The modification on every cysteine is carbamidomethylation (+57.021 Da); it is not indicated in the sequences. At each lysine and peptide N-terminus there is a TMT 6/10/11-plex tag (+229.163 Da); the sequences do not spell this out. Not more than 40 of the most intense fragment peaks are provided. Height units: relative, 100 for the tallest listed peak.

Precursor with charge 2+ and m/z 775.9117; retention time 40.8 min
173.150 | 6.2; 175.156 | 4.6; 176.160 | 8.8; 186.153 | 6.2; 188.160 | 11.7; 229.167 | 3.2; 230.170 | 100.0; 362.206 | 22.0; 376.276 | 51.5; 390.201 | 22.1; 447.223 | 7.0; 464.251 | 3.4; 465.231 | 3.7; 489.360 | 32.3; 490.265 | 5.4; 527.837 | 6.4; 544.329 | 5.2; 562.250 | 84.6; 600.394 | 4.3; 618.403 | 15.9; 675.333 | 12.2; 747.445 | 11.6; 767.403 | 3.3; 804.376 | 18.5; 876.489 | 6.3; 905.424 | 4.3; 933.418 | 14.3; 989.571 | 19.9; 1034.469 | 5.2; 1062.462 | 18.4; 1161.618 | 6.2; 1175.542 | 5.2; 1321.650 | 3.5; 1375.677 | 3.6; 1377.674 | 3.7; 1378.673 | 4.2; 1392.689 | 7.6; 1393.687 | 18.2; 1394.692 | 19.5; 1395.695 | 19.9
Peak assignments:
376.276,y1+ +K
489.360,y2+ +L
618.403,y3+ +E
747.445,y4+ +E
876.489,y5+ +E
989.571,y6+ +L
1161.618,y8+ +GD
390.201,b1+ +C
447.223,b2+ +G
562.250,b3+ +D
675.333,b4+ +L
804.376,b5+ +E
933.418,b6+ +E
1062.462,b7+ +E
1175.542,b8+ +L
600.394,y3-H2O+
362.206,a1+
905.424,a6+
1034.469,a7+
767.403,p-NH3++
230.170,intact tag
First choice: CGDLEEELK (99%)
PTMs: only the fixed ones | Formula: C60[13C]8H113N13[15N]2O23S | Calculated mass: 1549.8064 Da | Error: +1.6 ppm | Intensity explained: 76% | Bond coverage: 8 of 8 | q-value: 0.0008 | Precursor neutral mass: 1549.809 Da | Residues the ladder does not order: none

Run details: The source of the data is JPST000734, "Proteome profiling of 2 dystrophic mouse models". The sample under study is from Mus musculus. Digestion: trypsin. The mass spectrometer used was Q Exactive, with HCD as the fragmentation method.